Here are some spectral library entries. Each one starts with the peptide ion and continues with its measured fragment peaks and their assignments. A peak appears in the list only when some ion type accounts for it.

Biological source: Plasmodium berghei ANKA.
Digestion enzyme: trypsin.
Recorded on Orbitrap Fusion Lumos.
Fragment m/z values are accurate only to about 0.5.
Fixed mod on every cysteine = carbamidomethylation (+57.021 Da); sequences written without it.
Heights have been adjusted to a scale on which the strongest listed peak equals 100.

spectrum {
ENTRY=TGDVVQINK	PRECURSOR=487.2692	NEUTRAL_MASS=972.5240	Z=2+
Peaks
    131.09/67 <a2>
    147.14/25 <y1>
    159.07/56 <b2>
    261.13/51 <y2>
    274.06/100 <b3>
    357.09/22 <y3-NH3>
    373.07/31 <b4>
    374.11/44 <y3>
    478.15/29 <precursor-H2O++>
    502.08/35 <y4>
    601.23/68 <y5>
    700.30/31 <y6>
    815.29/27 <y7>
    872.18/28 <y8>
    873.15/19 <y8 isotope>
}
Confidence in the match: 99%